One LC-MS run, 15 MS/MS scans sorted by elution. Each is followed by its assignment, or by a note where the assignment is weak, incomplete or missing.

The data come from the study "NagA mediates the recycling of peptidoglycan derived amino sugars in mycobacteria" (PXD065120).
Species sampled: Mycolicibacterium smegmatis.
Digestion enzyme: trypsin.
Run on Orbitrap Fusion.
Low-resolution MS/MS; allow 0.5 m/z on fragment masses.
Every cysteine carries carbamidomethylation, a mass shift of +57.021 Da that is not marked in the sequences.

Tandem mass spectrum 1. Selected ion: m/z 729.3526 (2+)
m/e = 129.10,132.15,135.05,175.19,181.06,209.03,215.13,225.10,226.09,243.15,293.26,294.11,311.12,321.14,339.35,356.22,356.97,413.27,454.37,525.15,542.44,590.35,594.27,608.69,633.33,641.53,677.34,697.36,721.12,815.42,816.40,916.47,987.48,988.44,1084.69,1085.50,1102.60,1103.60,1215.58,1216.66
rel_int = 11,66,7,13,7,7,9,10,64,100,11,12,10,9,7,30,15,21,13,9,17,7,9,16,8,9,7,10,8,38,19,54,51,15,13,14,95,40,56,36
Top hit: NQIDATSSVEHTR, 0.99
Mods: none | Elemental formula: C58H96N20O24 | Bonds covered: 8 of 12 | Taxon: Mycolicibacterium smegmatis
What each peak is:
y1	175.19
a2	215.13
b2-H2O	225.10
b2-NH3	226.09
b2	243.15
b3-NH3	339.35
b3	356.22
y3	413.27
b4-NH3	454.37
b5-NH3 or y4-NH3	525.15
y4 or b5	542.44
y11++	608.69
y5	641.53
parent-NH3++	721.12
y7	815.42
y7 13C	816.40
y8	916.47
y9	987.48
y9 13C	988.44
y10-NH3	1085.50
y10	1102.60
y10 13C	1103.60
y11	1215.58
y11 13C	1216.66

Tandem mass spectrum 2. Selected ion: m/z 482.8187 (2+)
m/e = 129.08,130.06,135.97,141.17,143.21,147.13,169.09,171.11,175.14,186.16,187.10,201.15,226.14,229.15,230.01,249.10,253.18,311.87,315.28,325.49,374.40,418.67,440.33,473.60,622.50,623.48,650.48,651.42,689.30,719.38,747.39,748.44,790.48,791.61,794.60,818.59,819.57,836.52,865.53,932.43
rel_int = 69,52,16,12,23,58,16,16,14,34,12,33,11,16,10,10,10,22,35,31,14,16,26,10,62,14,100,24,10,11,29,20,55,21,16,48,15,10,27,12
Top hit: VAIRPLPAK, 0.99
Mods: none | Elemental formula: C45H81N13O10 | Bonds covered: 6 of 8
What each peak is:
y1-H2O	129.08
a2	143.21
y1	147.13
b2	171.11
y2-NH3	201.15
y3	315.28
b7++	374.40
b4	440.33
b6	650.48
b6 13C	651.42
b7	747.39
y7	794.60
b8	818.59
b8 13C	819.57
y8	865.53

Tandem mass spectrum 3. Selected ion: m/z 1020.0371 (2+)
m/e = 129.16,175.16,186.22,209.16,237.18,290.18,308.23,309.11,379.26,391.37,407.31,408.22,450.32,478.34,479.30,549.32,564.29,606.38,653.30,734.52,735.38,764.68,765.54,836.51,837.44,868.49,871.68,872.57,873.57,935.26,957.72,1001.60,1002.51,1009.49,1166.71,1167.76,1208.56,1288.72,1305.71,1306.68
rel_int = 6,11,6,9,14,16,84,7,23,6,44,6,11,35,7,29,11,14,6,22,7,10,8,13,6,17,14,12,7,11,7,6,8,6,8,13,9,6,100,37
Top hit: AVHVAAGKPPQDSSLAATYR, 0.99
Mods: none | Elemental formula: C89H143N27O28 | Bonds covered: 10 of 19 | Taxon: Mycolicibacterium smegmatis
What each peak is:
y1	175.16
b3-H2O	290.18
b3	308.23
a4	379.26
b4	407.31
b4 13C	408.22
a5	450.32
b5	478.34
b5 13C	479.30
b6	549.32
y5-NH3	564.29
b7	606.38
y12++	653.30
b8	734.52
b8 13C	735.38
y8	868.49
y18++	935.26
y11	1208.56
y12-NH3	1288.72
y12	1305.71
y12 13C	1306.68

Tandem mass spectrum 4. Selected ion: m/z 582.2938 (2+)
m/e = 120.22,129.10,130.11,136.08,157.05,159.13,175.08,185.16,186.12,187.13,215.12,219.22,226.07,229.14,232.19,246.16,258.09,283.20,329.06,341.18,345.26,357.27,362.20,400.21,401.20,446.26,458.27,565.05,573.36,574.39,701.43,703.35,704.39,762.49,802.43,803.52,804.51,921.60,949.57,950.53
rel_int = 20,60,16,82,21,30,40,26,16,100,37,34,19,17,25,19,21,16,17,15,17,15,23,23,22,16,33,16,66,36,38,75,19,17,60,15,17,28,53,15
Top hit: QNGYQDLLGR, 0.99
Mods: none | Elemental formula: C49H78N16O17 | Bonds covered: 6 of 9 | Taxon: Mycolicibacterium smegmatis
What each peak is:
imm(Y)	136.08
y1-H2O	157.05
y1	175.08
a2	215.12
b2-NH3	226.07
y2	232.19
b3-NH3	283.20
y3	345.26
b4-NH3	446.26
y4	458.27
y6	701.43
y8	921.60

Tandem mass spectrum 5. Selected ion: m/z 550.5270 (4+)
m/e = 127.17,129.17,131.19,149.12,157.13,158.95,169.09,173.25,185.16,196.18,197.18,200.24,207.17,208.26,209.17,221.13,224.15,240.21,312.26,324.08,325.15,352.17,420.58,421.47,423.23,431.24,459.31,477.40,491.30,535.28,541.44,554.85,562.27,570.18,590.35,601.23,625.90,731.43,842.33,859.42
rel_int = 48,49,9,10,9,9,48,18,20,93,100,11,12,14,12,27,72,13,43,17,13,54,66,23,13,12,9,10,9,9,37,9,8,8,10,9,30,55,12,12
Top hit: AMIAAGVAGSHWEDQLASEKK, 0.60
What each peak is:
y1-H2O	129.17
imm(W)	158.95
b2-H2O	185.16
y4	491.30
y5	562.27

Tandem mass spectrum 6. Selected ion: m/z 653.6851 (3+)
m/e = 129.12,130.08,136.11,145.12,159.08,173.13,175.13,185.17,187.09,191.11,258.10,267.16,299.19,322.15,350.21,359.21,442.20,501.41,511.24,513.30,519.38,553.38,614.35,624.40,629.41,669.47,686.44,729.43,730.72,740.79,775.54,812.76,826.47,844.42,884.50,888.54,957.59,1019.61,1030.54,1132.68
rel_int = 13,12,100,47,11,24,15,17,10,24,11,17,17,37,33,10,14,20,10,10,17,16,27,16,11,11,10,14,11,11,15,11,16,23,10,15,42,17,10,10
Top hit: TAYYDAAALMLAGKPFKK, 0.99
Mods: none | Elemental formula: C92H143N21O24S | Bonds covered: 8 of 17 | Taxon: Mycolicibacterium smegmatis
What each peak is:
y1-H2O	129.12
imm(Y)	136.11
a2	145.12
b2	173.13
y4-H2O	501.41
y4	519.38
b5	614.35
y6-H2O	686.44
y7	775.54
y15++	812.76
y8	888.54
y9	1019.61
y10	1132.68

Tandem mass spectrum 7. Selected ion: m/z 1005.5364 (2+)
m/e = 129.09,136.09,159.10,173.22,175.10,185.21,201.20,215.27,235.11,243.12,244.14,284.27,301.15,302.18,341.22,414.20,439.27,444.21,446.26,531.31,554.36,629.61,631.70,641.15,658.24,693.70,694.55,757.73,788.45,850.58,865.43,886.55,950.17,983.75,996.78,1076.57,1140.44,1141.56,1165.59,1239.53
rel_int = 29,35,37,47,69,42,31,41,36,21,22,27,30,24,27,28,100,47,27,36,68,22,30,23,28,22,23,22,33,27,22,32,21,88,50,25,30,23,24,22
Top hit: TVTAGTVVVPFRIDDYTR, 0.90
Mods: none | Elemental formula: C90H144N24O28 | Bonds covered: 6 of 17 | Taxon: Mycolicibacterium smegmatis
What each peak is:
imm(Y)	136.09
a2	173.22
y1	175.10
b2	201.20
b3-H2O	284.27
b3	302.18
y3	439.27
b6	531.31
y4	554.36
parent-H2O++	996.78
y9-NH3	1165.59

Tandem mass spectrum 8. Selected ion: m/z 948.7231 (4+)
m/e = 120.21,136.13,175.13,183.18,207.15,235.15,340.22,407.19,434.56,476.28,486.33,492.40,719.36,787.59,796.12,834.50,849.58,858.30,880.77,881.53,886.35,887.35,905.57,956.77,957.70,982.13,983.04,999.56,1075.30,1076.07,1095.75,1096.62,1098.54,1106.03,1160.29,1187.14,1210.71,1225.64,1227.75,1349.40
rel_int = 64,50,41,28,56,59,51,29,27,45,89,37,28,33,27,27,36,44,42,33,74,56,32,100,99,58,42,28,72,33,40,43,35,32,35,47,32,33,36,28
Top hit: FSGTSPDGHLVEFVEYDPQIHPFLVGTQAHPELK, 0.90
Mods: none | Elemental formula: C175H255N43O52 | Bonds covered: 10 of 33 | Taxon: Mycolicibacterium smegmatis
What each peak is:
imm(F)	120.21
imm(Y)	136.13
a2	207.15
b2	235.15
y4	486.33
y13++	719.36
y14++	787.59
b9	886.35
y17++	956.77
b10	999.56
y19++	1095.75
b11	1098.54
y20++	1160.29

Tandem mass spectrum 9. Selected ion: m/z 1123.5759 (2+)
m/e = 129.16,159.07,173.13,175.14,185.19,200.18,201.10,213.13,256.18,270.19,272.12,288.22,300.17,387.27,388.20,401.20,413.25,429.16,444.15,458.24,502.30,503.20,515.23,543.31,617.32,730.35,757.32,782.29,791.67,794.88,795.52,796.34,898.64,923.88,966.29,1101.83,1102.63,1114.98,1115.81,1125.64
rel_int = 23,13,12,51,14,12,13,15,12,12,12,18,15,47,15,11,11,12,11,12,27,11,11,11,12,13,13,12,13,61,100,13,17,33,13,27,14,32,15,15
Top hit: TAVEAADAVIAVSSGMRDDVLR, 0.90
Mods: none | Elemental formula: C93H160N28O34S | Bonds covered: 10 of 21 | Taxon: Mycolicibacterium smegmatis
What each peak is:
b2	173.13
y1	175.14
y2-H2O	270.19
b3	272.12
y2	288.22
y3	387.27
y3 13C	388.20
b4	401.20
a5	444.15
y4	502.30
y4 13C	503.20
a6	515.23
b6	543.31
y5	617.32
y15++	794.88
y18++	923.88
parent-H2O++	1114.98

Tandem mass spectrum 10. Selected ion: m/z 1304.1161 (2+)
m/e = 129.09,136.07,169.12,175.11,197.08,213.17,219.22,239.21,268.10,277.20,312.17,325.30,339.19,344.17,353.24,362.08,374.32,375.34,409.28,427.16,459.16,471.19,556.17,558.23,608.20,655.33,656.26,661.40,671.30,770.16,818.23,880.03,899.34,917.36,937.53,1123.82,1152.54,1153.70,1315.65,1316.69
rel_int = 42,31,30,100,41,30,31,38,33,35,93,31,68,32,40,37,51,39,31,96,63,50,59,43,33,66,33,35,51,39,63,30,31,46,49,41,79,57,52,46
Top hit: FVDPVDDEVYLYSQFETADAKR, 0.90
Mods: none | Elemental formula: C118H171N27O40 | Bonds covered: 10 of 21 | Taxon: Mycolicibacterium smegmatis
What each peak is:
imm(Y)	136.07
y1	175.11
a2	219.22
b3-H2O	344.17
b3	362.08
y3	374.32
b4	459.16
b5	558.23
b6-H2O	655.33
b6-H2O 13C	656.26
y6	661.40
b8-H2O	899.34
b8	917.36
y8	937.53
y19++	1123.82
y10	1152.54
y10 13C	1153.70
y11	1315.65
y11 13C	1316.69

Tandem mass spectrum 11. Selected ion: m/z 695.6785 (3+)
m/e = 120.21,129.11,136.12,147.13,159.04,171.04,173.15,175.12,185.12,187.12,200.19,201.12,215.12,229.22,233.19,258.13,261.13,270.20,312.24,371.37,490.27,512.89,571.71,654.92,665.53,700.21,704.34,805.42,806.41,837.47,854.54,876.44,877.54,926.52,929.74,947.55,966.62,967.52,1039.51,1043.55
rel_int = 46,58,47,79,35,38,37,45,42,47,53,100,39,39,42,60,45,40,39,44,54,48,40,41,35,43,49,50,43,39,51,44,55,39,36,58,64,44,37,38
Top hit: MSAPYVQGATIDFVDTIEK, 0.85
Mods: none | Elemental formula: C93H145N21O31S | Bonds covered: 5 of 18
What each peak is:
imm(F)	120.21
y1-H2O	129.11
imm(Y)	136.12
y1	147.13
y4	490.27
y12++	654.92
y6	704.34
y8	966.62
y8 13C	967.52

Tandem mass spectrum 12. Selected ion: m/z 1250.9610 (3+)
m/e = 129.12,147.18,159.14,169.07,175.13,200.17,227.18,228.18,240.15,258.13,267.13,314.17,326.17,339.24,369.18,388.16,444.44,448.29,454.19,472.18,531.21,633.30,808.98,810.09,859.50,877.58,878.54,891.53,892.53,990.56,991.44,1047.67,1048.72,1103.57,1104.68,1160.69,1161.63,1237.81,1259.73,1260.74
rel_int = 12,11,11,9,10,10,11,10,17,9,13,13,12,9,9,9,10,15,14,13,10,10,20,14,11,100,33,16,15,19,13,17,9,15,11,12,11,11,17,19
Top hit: EHPVEADLVIGVPESGTPAAVGYAQESGIPFGQGLMK, 0.90
Mods: none | Elemental formula: C167H260N42O54S | Bonds covered: 10 of 36 | Taxon: Mycolicibacterium smegmatis
What each peak is:
y1-H2O	129.12
y1	147.18
b2	267.13
y4	448.29
y6	633.30
y8-H2O	859.50
y8	877.58
y8 13C	878.54
b8	891.53
y9 or b9	990.56
y10	1047.67
y10 13C	1048.72
b10	1103.57
b10 13C	1104.68
b11	1160.69
y25-H2O++	1237.81
b12	1259.73

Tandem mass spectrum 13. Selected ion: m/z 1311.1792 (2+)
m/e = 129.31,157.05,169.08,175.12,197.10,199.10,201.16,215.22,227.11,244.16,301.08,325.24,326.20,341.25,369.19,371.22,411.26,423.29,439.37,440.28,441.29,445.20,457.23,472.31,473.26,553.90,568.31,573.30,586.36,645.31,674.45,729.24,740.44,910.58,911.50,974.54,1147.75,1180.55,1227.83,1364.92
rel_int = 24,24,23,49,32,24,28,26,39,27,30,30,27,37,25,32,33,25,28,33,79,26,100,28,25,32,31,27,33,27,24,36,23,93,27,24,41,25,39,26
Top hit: ITLPEVDGFVWHGFIPNIEPGQR, 0.90
Mods: none | Elemental formula: C123H181N31O33 | Bonds covered: 8 of 22 | Taxon: Mycolicibacterium smegmatis
What each peak is:
y1-H2O	157.05
y1	175.12
b2-H2O	197.10
b2	215.22
y4-H2O	439.37
y4-NH3	440.28
y4	457.23
y5	586.36
a7	740.44
y8	910.58
y8 13C	911.50
y20++	1147.75
y11	1227.83
y12	1364.92

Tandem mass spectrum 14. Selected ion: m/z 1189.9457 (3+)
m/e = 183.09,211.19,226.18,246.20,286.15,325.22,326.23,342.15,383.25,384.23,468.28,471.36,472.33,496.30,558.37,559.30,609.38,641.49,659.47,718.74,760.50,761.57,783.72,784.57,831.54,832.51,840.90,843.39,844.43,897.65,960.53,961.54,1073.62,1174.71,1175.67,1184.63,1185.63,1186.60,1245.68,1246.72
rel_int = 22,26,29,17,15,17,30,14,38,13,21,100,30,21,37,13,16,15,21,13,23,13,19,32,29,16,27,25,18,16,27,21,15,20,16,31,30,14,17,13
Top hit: WAEVHGYPLMPIDGILVGTAAMATLEATTSPQVK, 0.90
Mods: none | Elemental formula: C161H255N39O48S2 | Bonds covered: 12 of 33 | Taxon: Mycolicibacterium smegmatis
What each peak is:
y2	246.20
b4-H2O	468.28
y4	471.36
y4 13C	472.33
y5	558.37
y5 13C	559.30
b11++ or y6-H2O	641.49
y6	659.47
y7	760.50
y7 13C	761.57
y8	831.54
y8 13C	832.51
b7	843.39
y9	960.53
y9 13C	961.54
y10	1073.62
y11	1174.71
y11 13C	1175.67
b10	1184.63
y12	1245.68
y12 13C	1246.72

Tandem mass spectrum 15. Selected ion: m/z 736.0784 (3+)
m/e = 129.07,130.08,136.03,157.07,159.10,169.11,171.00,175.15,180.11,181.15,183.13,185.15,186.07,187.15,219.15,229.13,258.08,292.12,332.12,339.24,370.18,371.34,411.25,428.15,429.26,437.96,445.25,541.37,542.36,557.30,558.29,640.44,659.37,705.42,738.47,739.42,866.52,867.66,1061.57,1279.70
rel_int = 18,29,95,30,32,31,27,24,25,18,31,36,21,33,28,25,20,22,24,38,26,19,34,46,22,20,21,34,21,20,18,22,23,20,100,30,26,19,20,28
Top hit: LAGGALLM[Oxidation]AIFATFARPGWVK, 0.90
Mods: oxidation on M8 | Elemental formula: C105H164N26O24S | Bonds covered: 4 of 20 | Taxon: Mycolicibacterium smegmatis
What each peak is:
y1-H2O	129.07
y1-NH3	130.08
a2	157.07
imm(W)	159.10
b2	185.15
y2-NH3	229.13
b5	370.18
y11++	640.44
y9	1061.57
y11	1279.70